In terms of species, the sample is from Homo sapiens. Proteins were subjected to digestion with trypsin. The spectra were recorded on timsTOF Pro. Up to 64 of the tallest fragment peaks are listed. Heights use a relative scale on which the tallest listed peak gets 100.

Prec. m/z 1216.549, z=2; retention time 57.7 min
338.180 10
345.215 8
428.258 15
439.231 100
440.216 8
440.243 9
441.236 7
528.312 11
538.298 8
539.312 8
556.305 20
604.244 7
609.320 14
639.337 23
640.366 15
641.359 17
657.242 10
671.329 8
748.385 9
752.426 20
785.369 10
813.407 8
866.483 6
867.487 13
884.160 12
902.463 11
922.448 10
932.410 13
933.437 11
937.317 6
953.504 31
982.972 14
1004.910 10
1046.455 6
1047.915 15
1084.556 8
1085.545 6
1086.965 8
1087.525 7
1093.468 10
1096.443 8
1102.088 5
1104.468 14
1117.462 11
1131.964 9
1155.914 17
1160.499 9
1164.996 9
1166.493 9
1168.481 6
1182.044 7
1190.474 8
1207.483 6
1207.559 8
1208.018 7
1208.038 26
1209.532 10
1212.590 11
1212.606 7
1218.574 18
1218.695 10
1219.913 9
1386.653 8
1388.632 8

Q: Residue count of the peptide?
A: 20 amino acid residues.

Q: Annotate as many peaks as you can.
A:
338.180  y2
439.231  y3
538.298  y4
639.337  y5
752.426  y6
866.483  y7
953.504  y8
1084.556  y9
1212.606  y10
1386.653  y11
556.305  b5
671.329  b6
785.369  b7
932.410  b8
1046.455  b9
1207.559  precursor-H2O^2+
1208.038  precursor-NH3^2+

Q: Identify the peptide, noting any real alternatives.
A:
  LIEAEDNM[+15.9949]NC[+71.0371]QMSNITVTYR - 99%

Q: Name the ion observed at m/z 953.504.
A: m/z 953.504 corresponds to y8, i.e. the last 8 residues (SNITVTYR), charge 1+.